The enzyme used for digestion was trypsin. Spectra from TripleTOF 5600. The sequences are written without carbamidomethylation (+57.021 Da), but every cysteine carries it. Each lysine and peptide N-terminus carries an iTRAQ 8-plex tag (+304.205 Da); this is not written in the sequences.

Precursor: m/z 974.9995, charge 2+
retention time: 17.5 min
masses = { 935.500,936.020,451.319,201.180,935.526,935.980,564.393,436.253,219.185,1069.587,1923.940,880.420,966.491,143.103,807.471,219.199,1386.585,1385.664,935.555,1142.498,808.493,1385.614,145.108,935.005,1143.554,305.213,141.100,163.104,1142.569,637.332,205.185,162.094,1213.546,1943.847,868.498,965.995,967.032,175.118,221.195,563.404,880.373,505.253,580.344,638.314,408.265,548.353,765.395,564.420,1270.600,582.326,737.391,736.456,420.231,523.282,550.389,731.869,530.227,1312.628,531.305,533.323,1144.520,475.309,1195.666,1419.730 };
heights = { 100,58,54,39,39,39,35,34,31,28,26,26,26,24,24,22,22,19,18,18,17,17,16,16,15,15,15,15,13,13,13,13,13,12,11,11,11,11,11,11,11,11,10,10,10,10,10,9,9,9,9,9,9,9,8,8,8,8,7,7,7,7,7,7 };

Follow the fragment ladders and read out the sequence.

The precursor at m/z 974.9995 with charge 2+ has a neutral mass of 1947.984 Da.

y fragments, read from the C-terminus, starting with one water and one proton (19.018):
y1 451.319: +432.301 = K(+304.21)
y2 564.393: +113.074 = L/I
y4 736.456: +172.063 = possibly D + G (order not shown)
y? 1069.587: +333.131 = possibly F + W, or M(+15.99) + W (order not shown)
MH+ - last y ion: 879.40 = a stretch of undetermined residues

b series (read from the N-terminus; start 1.007, a proton):
b1 436.253: +435.246 = M with the terminal +304.21
b2 523.282: +87.029 = S
b3 637.332: +114.050 = N
b4 765.395: +128.063 = Q
b5 880.420: +115.025 = D
b7 1142.498: +262.078 = possibly D + F, or D + M(+15.99), or M + M (order not shown)
b8 1213.546: +71.048 = A
b10 1385.614: +172.068 = possibly A + T, or D + G (order not shown)
From the last b ion to the whole peptide (MH+ - H2O): 545.37 = possibly K(+304.21) + L/I (order not shown)

These steps get as far as MSNQD[262.078 Da]A[172.068 Da]LK, leaving the gaps open. L is written for L/I.

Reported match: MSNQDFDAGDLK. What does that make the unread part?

FD weighs 262.095, for the gap of 262.078.
GD weighs 172.048, for the gap of 172.068.
Whole peptide: calculated 1947.982 Da, measured 1947.984.

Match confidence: very strong
Peak labels: y1+ (451.319), y2+ (564.393), y4+ (736.456), y7+ (1069.587), b1+ (436.253), b2+ (523.282), b3+ (637.332), b4+ (765.395), b5+ (880.420), b7+ (1142.498), b8+ (1213.546), b10+ (1385.614), a1+ (408.265), a4+ (737.391), parent-H2O++ (965.995), parent-NH3++ (966.491), intact tag (305.213)